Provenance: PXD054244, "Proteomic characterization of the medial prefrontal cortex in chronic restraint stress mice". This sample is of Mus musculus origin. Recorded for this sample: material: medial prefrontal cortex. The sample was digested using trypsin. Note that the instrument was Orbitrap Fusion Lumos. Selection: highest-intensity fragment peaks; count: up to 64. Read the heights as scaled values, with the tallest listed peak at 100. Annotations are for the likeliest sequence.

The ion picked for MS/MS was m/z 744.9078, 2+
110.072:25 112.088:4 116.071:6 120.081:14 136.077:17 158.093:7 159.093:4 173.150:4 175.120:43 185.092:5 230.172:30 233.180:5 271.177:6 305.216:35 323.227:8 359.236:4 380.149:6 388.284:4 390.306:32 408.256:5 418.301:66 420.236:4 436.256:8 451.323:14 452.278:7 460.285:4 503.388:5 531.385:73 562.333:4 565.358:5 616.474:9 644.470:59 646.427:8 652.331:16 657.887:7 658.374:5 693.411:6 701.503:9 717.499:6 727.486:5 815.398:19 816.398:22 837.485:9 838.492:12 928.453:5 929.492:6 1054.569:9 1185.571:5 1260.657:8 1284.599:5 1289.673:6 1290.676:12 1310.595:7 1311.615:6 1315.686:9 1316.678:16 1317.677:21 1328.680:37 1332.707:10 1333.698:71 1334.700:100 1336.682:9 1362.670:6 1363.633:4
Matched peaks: y1+ (175.120); y3+ (359.236); y4+ (460.285); y7+ (837.485); b1+ (436.256); b3+ (652.331); b4+ (815.398); y1-NH3+ (158.093); y2-NH3+ (271.177); a1+ (408.256); R-NH3 immonium (112.088); Y immonium (136.077); cleaved tag (305.216)
Rank 1: [TMTpro]-MSEYITTALR (probable, 90%)
Modifications: a TMTpro tag on the N-terminus
Molecular formula: C59[13C]7H110N14[15N]2O20S
Calculated monoisotopic mass: 1487.7979 Da
Precursor mass error: +2.1 ppm
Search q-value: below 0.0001
Measured neutral mass: 1487.801 Da